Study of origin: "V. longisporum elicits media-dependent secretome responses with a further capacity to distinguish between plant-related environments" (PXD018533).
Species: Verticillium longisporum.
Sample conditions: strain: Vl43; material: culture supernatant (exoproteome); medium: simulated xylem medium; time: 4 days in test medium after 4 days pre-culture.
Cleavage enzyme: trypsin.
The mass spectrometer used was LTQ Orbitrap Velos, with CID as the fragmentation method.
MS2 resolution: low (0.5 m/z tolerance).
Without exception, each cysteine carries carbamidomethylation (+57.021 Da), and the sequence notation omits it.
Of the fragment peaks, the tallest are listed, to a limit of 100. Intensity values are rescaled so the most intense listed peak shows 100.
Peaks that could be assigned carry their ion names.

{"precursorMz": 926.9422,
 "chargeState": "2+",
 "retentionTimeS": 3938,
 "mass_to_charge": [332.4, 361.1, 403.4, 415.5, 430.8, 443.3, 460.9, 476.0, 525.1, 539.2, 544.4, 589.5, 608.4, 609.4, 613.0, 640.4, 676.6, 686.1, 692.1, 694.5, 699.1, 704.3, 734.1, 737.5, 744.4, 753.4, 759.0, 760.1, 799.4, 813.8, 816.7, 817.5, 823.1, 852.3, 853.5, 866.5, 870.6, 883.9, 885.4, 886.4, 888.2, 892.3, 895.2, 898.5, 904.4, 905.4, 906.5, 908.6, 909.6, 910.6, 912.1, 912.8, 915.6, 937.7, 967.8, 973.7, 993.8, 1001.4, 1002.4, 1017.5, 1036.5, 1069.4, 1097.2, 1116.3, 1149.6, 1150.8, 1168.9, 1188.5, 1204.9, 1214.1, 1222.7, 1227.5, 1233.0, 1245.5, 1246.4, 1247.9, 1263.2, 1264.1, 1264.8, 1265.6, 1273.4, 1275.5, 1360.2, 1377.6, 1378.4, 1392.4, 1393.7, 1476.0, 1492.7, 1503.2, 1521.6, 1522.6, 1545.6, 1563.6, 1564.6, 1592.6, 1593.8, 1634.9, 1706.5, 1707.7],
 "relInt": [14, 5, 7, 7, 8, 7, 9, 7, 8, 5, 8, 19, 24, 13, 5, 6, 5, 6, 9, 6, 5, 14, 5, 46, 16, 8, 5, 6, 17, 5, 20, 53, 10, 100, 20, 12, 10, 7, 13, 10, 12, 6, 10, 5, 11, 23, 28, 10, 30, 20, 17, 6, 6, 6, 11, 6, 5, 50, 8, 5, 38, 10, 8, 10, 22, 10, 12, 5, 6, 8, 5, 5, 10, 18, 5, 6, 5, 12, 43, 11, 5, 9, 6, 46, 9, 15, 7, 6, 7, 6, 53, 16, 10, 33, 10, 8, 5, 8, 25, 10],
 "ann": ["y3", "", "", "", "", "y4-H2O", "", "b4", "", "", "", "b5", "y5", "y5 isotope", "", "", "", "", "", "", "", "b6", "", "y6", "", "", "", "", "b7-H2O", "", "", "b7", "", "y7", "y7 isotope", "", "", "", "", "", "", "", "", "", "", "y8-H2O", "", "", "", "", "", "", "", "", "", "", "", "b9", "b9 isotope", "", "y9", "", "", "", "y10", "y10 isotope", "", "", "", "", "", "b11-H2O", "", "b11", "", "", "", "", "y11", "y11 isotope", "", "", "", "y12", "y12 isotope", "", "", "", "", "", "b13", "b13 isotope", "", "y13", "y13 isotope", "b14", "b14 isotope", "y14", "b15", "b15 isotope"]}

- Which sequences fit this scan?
  M[Oxidation]AAWLDLIADEFEANK - high, 99%

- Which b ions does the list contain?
  b4, b5, b6, b7, b9, b11, b13, b14 and b15.

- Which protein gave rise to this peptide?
  Nuclease S1 (BN1723_014971, A0A0G4MLN1), residues 280 to 295 (not unique: other genes encoding it, 2).

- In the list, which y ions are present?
  y3, y5, y6, y7, y9, y10, y11, y12, y13 and y14.

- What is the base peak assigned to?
  m/z 852.3 is assigned as y7, that is, the last 7 residues (DEFEANK), charge 1+.